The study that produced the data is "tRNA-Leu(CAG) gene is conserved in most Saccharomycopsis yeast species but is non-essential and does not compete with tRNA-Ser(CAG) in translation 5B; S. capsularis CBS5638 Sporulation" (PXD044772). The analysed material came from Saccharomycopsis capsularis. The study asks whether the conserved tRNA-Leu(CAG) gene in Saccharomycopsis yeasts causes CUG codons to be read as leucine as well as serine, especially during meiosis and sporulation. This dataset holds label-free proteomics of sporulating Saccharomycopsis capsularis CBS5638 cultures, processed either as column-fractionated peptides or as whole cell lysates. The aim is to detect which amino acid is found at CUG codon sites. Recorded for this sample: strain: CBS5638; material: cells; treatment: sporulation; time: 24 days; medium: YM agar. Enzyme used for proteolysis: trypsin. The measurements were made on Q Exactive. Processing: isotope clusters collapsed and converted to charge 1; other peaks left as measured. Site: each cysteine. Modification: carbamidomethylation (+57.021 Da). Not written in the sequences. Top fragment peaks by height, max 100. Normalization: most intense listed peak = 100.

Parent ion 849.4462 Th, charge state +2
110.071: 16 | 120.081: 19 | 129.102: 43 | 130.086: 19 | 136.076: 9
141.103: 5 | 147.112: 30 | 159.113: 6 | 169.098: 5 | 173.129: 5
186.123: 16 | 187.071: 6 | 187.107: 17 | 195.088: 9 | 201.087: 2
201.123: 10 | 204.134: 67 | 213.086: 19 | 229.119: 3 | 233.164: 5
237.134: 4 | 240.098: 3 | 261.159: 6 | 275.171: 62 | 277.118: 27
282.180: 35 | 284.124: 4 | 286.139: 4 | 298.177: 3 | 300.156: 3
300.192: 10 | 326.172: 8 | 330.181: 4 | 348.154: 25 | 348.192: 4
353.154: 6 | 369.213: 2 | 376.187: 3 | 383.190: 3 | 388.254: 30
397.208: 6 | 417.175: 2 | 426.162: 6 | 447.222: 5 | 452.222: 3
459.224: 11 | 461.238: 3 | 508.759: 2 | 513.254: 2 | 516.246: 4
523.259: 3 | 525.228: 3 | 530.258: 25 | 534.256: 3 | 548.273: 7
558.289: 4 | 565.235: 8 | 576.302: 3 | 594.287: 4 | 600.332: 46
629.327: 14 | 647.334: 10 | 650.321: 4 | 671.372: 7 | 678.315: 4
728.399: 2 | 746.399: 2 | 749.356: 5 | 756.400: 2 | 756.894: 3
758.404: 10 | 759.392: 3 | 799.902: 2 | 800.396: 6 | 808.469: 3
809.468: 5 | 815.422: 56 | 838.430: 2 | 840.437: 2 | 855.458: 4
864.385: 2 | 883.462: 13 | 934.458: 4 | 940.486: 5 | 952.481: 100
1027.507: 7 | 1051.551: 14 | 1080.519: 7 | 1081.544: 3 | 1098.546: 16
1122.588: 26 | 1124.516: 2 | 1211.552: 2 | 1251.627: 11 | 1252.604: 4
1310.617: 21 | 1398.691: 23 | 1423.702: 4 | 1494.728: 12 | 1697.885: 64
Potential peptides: {"VSIFEAVHGSAPDIAGK": "99%"}
PTMs: none
Elemental formula: C76H120N20O24
Precursor error: -0.3 ppm
Explained intensity: 84%
Bond coverage: 15 of 16
Protein: Isocitrate dehydrogenase [NAD] subunit 2, mitochondrial (DASC09_009100, A0AAV5QGK1)
Residues the ladder does not order: P12-D13
Marked peaks: immonium H (110.071); immonium F (120.081); y1-H2O (129.102); y1-NH3 (130.086); y1 (147.112); a2 (159.113); b2-H2O (169.098); int. SI-CO (173.129); y2-H2O (186.123); b2 (187.107); int. HG (195.088); int. EA (201.087); int. SI (201.123); y2 (204.134); int. PD (213.086); int. DI (229.119); int. IF-CO (233.164); int. VH (237.134); int. IF (261.159); y3 (275.171); int. FE (277.118); b3-H2O (282.180); int. APD (284.124); int. EAV (300.156); b3 (300.192); int. PDI (326.172); int. SIF-H2O (330.181); int. FEA (348.154); int. SIF (348.192); int. HGSA (353.154); y4 (388.254); int. APDI (397.208); int. FEAV (447.222); int. IFEA (461.238); b5-H2O (558.289); b5 (576.302); y6 (600.332); b6-H2O (629.327); b6 (647.334); y7 (671.372); b7-H2O (728.399); b7 (746.399); y15 2+ (756.400); y8 (758.404); y16 2+ (799.902); y9 (815.422); prec-H2O 2+ (840.437); b8 (883.462); y10-H2O (934.458); b9 (940.486); y10 (952.481); b10 (1027.507); y11 (1051.551); b11 (1098.546); y12 (1122.588); y13 (1251.627); b13 (1310.617); y14 (1398.691); b14 (1423.702); prec (1697.885)